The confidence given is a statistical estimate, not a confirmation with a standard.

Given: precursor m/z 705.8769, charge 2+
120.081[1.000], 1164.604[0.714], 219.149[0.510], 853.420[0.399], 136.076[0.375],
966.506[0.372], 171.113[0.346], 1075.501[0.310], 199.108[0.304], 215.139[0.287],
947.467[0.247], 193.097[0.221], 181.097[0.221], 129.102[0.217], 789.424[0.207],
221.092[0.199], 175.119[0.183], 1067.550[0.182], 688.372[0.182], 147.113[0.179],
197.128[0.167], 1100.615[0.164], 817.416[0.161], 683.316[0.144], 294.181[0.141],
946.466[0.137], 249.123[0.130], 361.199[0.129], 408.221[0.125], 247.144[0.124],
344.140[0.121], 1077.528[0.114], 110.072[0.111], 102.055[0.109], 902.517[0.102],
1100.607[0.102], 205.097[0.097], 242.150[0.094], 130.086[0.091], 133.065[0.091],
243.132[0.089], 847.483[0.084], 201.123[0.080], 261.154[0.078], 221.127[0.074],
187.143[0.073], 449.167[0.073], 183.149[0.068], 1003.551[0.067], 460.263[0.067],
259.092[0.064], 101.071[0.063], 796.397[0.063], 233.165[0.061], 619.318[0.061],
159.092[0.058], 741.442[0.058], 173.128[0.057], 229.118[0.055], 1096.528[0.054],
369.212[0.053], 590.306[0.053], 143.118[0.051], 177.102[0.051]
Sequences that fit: {"VFPTLGIM(ox)QFNK": "99%"}
PTMs: oxidation on M8; Formula: C66H103N15O17S; Precursor mass error: +1.1 ppm; Explained intensity: 45%; Bond coverage: 9 of 11; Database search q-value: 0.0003; Specificity: one end was not made by the enzyme
Explained peaks: 101.071 [imm(Q)], 120.081 [imm(F)], 129.102 [y1-H2O+], 130.086 [y1-NH3+], 147.113 [y1+], 219.149 [a2+], 247.144 [b2+], 261.154 [y2+], 369.212 [internal PTLG], 408.221 [y3+], 619.318 [y5-CH4SO+], 683.316 [y5+], 789.424 [y7-CH4SO+], 796.397 [y6+], 853.420 [y7+], 966.506 [y8+], 1003.551 [y9-CH4SO+], 1067.550 [y9+], 1100.607 [y10-CH4SO+], 1164.604 [y10+]

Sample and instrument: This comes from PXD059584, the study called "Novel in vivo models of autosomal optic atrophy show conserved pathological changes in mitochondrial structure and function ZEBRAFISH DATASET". The sample under study is from Danio rerio. Sample conditions: material: larval heads. Peptides were produced with trypsin as the protease. Note that the instrument was Q Exactive. Note that fragments of known charge are reported as if singly charged.